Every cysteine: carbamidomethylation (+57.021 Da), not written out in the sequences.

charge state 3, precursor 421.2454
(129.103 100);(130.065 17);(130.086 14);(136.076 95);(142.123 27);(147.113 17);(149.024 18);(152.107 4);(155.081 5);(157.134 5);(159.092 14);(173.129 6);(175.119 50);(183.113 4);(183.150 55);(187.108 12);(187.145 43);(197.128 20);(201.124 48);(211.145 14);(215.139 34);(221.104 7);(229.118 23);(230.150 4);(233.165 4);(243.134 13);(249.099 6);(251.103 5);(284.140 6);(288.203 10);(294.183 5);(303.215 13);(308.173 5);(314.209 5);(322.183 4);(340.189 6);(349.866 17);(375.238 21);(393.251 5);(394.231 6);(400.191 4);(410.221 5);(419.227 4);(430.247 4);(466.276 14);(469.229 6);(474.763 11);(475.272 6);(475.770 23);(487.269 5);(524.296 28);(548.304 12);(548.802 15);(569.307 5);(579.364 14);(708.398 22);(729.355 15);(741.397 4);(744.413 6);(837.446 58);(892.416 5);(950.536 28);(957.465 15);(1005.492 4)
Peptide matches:
#1 ITPLEELYKR (99%)
Modifications: none
Elemental formula: C58H96N14O17
Theoretical neutral mass: 1260.7078 Da
Precursor error: +5.2 ppm
Bond coverage: 8 of 9
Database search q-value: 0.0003
Neutral mass: 1260.714 Da
Residues whose order the peaks leave open: I1-T2
Ion assignments: 136.08 (immonium Y), 175.12 (y1), 183.15 (PL-CO internal), 187.15 (a2), 197.13 (b2-H2O), 211.15 (PL internal), 215.14 (b2), 243.13 (LE internal), 294.18 (b3-H2O), 303.22 (y2), 340.19 (PLE internal), 349.87 (y8 3+), 410.22 (y6-H2O 2+), 419.23 (y6 2+), 466.28 (y3), 469.23 (PLEE internal), 475.77 (y7 2+), 524.30 (y8 2+), 579.36 (y4), 708.40 (y5), 837.45 (y6), 950.54 (y7)

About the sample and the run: Taxonomy: Homo sapiens. Conditions of this sample: material: lens fiber cells; extract: urea-insoluble fraction; lens region: outer nucleus. Digestion of the proteins employed trypsin. Spectra were acquired by HCD fragmentation; the instrument was Q Exactive.